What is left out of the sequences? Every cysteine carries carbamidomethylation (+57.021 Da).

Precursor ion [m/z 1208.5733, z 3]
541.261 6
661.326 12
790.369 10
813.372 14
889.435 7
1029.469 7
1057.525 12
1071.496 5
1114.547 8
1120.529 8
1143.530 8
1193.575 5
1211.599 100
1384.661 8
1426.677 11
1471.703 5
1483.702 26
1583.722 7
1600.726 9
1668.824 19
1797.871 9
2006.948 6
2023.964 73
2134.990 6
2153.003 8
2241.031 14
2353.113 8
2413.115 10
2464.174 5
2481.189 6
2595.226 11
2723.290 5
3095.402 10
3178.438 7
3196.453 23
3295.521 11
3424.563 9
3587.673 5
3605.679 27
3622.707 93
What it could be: {"AKEVTENEQNQLSEPEEGKGSQPGPAVESQSSPR": "99%"}
PTMs: none; Calculated mass: 3622.6983 Da; Backbone bonds with an ion: 22 of 33; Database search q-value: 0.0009; Residues whose order the peaks leave open: A1-K2, E6-E8, P15-E16, G18-K19, S21-Q22, P25-A26, S29-Q30, S31-R34
Annotation: int(PEEGK) = 541.261; y6 = 661.326; y7 = 790.369; y8 = 889.435; b9 = 1029.469; y10 = 1057.525; y11 = 1114.547; y22^2 = 1120.529; b10 = 1143.530; y12-H2O = 1193.575; y12 = 1211.599; b12 = 1384.661; y14 = 1426.677; b13 = 1471.703; y15 = 1483.702; b14-NH3 = 1583.722; b14 = 1600.726; y17 = 1668.824; y18 = 1797.871; y20-NH3 = 2006.948; y20 = 2023.964; y21-H2O = 2134.990; y21 = 2153.003; y23 = 2353.113; b22 = 2413.115; y24-NH3 = 2464.174; y24 = 2481.189; y25 = 2595.226; y26 = 2723.290; y29 = 3095.402; b30 = 3178.438; y30 = 3196.453; y31 = 3295.521; y32 = 3424.563

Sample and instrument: The analysed material came from Cricetulus griseus. The sample: strain: CHO cells; material: cells; extract: membrane fraction. Protein digestion was performed with trypsin. The peptides were measured on Q Exactive HF. Processing: isotope clusters collapsed and converted to charge 1; other peaks left as measured.